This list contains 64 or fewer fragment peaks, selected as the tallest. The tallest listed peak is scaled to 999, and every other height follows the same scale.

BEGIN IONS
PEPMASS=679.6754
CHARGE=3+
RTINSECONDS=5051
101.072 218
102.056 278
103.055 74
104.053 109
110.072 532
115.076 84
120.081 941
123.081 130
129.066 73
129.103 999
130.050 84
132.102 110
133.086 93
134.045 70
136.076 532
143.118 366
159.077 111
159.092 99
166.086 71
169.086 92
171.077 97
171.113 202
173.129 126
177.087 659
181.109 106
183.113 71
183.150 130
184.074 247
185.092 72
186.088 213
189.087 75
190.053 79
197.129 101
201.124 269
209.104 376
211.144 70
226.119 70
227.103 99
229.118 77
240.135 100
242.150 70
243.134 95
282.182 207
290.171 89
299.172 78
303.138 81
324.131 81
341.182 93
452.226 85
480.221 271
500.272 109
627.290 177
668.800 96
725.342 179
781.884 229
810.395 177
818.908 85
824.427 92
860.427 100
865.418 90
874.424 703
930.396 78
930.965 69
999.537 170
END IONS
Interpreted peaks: {"177.087": "y2 +SA", "290.171": "y3 +I", "209.104": "b2 +HA", "324.131": "b3 +D", "480.221": "b5 +GV", "627.290": "b6 +F", "930.396": "b9 +TSD", "668.800": "b12^2 +YSR", "725.342": "b13^2 +L", "781.884": "b14^2 +L", "810.395": "b15^2 +G", "874.424": "b16^2 +Q", "930.965": "b17^2 +I", "159.077": "y2-H2O", "865.418": "b16-H2O^2", "181.109": "a2", "452.226": "a5", "143.118": "int(LG-CO)", "171.077": "int(TS-H2O)", "171.113": "int(LG)", "173.129": "int(IS-CO)", "183.113": "int(IS-H2O)", "186.088": "int(GQ)", "189.087": "int(TS)", "201.124": "int(IS)", "242.150": "int(QI)", "299.172": "int(LGQ)", "101.072": "imm Q", "110.072": "imm H", "120.081": "imm F", "136.076": "imm Y"}
Candidates:
* HADGVFTSDYSRLLGQISA (very high, 99%)
Precursor error: +3.9 ppm
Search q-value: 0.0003
Protein's organism: Mus musculus
Residues whose order the peaks leave open: H1-A2, G4-V5, T7-D9, Y10-R12, S18-A19

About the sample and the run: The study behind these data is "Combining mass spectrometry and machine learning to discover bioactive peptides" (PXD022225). Source organism: Mus musculus. The sample: material: brain; strain: C57BL/KS; genotype: Lepr db/+; health: lean control; time: age 15 weeks. The samples were not digested with a protease. Spectra were acquired by HCD fragmentation.